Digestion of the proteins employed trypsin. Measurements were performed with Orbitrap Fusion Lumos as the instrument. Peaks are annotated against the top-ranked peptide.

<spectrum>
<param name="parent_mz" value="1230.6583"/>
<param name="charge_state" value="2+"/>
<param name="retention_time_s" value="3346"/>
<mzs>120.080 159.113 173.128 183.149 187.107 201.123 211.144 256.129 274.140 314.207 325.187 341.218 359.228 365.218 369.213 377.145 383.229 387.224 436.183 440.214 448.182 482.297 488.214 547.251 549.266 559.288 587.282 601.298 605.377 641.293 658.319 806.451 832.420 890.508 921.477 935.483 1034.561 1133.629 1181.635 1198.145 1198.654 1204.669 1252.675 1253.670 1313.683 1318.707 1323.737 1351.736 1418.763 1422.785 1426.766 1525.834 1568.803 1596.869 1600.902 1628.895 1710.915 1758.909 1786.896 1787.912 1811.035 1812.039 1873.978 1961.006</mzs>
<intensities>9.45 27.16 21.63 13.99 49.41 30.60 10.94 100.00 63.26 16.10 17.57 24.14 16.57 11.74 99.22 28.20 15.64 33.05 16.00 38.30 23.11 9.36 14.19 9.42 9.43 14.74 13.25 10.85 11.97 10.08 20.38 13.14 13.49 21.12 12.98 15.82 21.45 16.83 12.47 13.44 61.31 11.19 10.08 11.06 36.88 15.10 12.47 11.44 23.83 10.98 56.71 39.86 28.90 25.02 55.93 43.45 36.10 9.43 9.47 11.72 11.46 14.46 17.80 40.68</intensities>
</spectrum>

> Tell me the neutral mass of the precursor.
A neutral mass of 2459.302 Da follows from (m/z − 1.00728) × 2.

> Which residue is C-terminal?
Glycine [G].

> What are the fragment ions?
120.080 [immonium F]; 159.113 [a_2]; 173.128 [SI-CO internal]; 183.149 [PL-CO internal]; 187.107 [b_2]; 201.123 [SI internal]; 211.144 [PL internal]; 256.129 [b_3-H2O]; 274.140 [b_3]; 314.207 [SII internal]; 325.187 [PIN internal]; 359.228 [a_4]; 369.213 [b_4-H2O]; 377.145 [NDF internal]; 387.224 [b_4]; 436.183 [SYNA internal]; 440.214 [PIND internal]; 448.182 [NDFA internal]; 482.297 [b_5-H2O]; 587.282 [PINDF internal]; 658.319 [PINDFA internal]; 832.420 [y_8]; 935.483 [b_9]; 1181.635 [y_11-NH3]; 1198.654 [y_11]; 1313.683 [y_12]; 1418.763 [b_13]; 1426.766 [y_13]; 1525.834 [y_14]; 1596.869 [y_15]; 1600.902 [a_15]; 1628.895 [b_15]; 1710.915 [y_16]; 1873.978 [y_17]; 1961.006 [y_18]

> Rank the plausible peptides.
#1 SVSIISYNAVIDRPLPINDFAVG | 0.99

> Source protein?
Lrp/AsnC family transcriptional regulator (CTI16_04460, A0A2G9IFB0), residues 135 to 157 (other genes whose proteins hold it: 3).